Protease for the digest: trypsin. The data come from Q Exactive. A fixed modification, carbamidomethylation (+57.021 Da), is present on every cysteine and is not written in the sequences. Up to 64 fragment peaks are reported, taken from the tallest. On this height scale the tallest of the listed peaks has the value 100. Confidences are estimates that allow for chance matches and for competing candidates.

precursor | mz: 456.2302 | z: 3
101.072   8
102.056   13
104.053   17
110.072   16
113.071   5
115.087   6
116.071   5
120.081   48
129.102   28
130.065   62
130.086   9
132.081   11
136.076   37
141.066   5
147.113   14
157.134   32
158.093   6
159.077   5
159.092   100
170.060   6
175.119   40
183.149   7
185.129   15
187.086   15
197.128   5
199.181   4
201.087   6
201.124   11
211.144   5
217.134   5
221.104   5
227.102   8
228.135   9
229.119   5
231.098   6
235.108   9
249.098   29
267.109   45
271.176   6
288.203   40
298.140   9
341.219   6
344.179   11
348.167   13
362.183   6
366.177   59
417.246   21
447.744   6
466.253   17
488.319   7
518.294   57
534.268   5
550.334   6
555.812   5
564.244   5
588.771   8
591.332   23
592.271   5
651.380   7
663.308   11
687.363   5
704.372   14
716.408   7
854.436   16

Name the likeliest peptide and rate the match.
EHVPEAWTELR
Confidence: 99%

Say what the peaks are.
ion	m/z
y(1)+ +R	175.119
y(2)+ +L	288.203
y(3)+ +E	417.246
y(4)+ +T	518.294
y(5)+ +W	704.372
b(2)+ +EH	267.109
b(3)+ +V	366.177
b(5)+ +PE	592.271
b(6)+ +A	663.308
y(1)-NH3+	158.093
y(2)-NH3+	271.176
y(5)-NH3++	344.179
b(2)-H2O+	249.098
b(3)-H2O+	348.167
a(1)+	102.056
int VP	197.128
int EA	201.087
int PE	227.102
int TE	231.098
int PEA	298.140
imm H	110.072
imm W	159.092

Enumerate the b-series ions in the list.
b2, b3, b5 and b6.

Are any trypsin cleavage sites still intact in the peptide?
It has none.

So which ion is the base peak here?
m/z 159.092 is assigned as imm W, that is, the immonium ion of tryptophan.